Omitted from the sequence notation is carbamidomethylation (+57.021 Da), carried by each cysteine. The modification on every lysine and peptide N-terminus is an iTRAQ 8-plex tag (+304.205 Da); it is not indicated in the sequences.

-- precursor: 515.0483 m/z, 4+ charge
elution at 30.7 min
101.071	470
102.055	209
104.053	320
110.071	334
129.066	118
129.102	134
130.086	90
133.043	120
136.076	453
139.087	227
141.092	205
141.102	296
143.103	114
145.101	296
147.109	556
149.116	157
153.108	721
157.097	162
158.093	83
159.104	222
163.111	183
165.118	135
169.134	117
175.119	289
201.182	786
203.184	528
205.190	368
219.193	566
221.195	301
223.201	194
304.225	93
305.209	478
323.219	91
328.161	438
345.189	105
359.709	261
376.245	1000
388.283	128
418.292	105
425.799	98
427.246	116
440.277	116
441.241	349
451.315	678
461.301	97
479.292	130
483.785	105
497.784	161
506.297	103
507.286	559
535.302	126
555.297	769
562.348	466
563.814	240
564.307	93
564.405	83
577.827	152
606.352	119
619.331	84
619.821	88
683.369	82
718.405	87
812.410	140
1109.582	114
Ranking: {"RQEYLDQQLQK": "90%"}
Mods: only the fixed ones
Elemental formula: C76[13C]14H149N25[15N]2O27
Theoretical neutral mass: 2056.1527 Da
Mass error: +5.5 ppm
Bond coverage: 6 of 10
Precursor neutral mass: 2056.164 Da
Identified fragments:
101.071 imm(Q)
102.055 imm(E)
136.076 imm(Y)
305.209 intact tag
359.709 b3 2+
441.241 b4 2+
451.315 y1
497.784 b5 2+
555.297 b6 2+
562.348 y2-NH3
619.331 b7 2+
718.405 b3
1109.582 b6

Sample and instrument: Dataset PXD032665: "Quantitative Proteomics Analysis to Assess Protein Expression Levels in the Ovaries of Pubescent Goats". Sample origin: Capra hircus. Sample conditions: strain: Anhui white goat; material: ovary; itraq mix: prepubertal and pubertal ovaries. Protease: trypsin. Spectra were acquired on Q Exactive HF.